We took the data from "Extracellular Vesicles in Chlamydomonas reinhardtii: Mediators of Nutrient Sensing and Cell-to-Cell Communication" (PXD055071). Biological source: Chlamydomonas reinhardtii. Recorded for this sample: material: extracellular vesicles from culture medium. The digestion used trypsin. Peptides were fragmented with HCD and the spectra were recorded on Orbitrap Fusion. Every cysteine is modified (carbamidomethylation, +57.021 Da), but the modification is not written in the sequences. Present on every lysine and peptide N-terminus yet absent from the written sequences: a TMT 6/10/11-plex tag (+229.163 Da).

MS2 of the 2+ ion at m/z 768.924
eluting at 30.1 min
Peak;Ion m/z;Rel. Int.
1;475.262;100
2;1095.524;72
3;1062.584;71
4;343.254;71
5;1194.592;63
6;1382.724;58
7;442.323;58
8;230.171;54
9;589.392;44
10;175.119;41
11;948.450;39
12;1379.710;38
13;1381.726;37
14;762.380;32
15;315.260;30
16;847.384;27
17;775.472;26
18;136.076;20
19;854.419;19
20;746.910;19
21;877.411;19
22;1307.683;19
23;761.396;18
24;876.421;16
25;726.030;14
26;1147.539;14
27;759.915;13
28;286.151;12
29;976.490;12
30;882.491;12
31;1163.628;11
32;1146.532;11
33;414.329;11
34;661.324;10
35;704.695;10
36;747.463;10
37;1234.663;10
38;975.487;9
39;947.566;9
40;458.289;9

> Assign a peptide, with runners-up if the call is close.
LVFWTADTAQR, probability 0.99

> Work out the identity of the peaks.
y1+ = 175.12 | cleaved tag = 230.17 | y2-NH3+ = 286.15 | a1+ = 315.26 | b1+ = 343.25 | a2+ = 414.33 | b2+ = 442.32 | y4+ = 475.26 | b3+ = 589.39 | y6+ = 661.32 | p-H2O++ = 759.92 | y7+ = 762.38 | b4+ = 775.47 | y8+ = 948.45 | b7+ = 1062.58 | y9+ = 1095.52 | b8+ = 1163.63 | y10+ = 1194.59 | b9+ = 1234.66

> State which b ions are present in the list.
b1, b2, b3, b4, b7, b8 and b9.

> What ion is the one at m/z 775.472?
m/z 775.472 is b4+: the first 4 residues (LVFW), charge 1+.

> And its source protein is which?
Peptidase C1A papain C-terminal domain-containing protein (CHLRE_17g697300v5, A0A2K3CNP0), residues 1168 to 1178.

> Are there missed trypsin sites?
No site was missed.